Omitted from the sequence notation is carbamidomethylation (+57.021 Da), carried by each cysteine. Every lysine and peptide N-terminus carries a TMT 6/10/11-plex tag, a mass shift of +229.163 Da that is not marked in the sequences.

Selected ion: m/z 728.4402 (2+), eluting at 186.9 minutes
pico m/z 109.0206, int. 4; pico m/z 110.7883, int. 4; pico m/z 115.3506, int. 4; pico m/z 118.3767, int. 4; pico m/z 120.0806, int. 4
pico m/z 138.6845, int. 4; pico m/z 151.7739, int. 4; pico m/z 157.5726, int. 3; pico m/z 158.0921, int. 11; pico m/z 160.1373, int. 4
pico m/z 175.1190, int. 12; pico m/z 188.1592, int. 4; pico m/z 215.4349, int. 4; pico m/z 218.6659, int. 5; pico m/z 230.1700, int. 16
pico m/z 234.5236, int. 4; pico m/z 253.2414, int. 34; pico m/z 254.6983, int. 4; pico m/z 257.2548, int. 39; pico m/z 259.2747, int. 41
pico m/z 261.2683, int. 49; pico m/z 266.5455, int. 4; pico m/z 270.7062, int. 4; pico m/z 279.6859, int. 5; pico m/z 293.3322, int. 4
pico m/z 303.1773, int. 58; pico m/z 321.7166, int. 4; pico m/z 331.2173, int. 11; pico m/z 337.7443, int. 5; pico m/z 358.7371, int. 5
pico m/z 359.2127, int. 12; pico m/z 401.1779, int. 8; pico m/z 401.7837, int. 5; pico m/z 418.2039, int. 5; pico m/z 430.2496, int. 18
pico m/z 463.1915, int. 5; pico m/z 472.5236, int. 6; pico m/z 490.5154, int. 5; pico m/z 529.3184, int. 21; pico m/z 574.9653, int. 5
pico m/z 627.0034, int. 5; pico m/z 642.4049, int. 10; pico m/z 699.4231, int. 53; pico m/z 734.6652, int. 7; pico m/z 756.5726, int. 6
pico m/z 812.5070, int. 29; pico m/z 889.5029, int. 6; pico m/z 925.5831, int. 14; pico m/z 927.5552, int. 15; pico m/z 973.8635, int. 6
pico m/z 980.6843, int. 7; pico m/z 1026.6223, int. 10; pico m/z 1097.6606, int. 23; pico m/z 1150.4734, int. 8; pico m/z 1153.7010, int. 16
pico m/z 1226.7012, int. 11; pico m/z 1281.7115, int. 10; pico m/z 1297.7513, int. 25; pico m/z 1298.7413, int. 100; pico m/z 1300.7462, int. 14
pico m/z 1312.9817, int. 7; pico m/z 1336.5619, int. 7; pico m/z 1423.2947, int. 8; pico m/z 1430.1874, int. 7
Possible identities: {"EAVLGLLLDGAR": "99%"}
Modified residues: only the fixed ones
Chemical formula: C62[13C]4H115N16[15N]O19
Mass error: -0.1 ppm
Protein match: HECT-type E3 ubiquitin transferase (MGAL_10B066880, A0A8B6G1D3)
Taxon: Mytilus galloprovincialis
Observed mass: 1454.866 Da
Annotated peaks: {"158.0921": "y1-17", "175.1190": "y1", "230.1700": "cleaved tag", "303.1773": "y3", "331.2173": "a1", "359.2127": "b1", "401.1779": "y4-17", "418.2039": "y4", "430.2496": "b2", "529.3184": "b3", "642.4049": "b4", "699.4231": "b5", "812.5070": "b6", "925.5831": "b7", "927.5552": "y9", "1026.6223": "y10", "1097.6606": "y11", "1153.7010": "b9"}

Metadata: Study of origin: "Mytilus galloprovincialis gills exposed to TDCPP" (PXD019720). Taxonomy: Mytilus galloprovincialis. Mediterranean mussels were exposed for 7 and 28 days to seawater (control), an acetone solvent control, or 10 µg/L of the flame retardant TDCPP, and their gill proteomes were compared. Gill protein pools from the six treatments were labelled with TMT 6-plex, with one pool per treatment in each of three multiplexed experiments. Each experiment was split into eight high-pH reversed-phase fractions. Sample conditions: run type: fraction series; material: gills; mixed conditions: control, solvent control (acetone) and TDCPP 10 µg/L at 7 and 28 days; extract: high pH reversed-phase peptide fraction; fraction: fraction 6. The protease here was trypsin. The instrument used was LTQ Orbitrap Elite.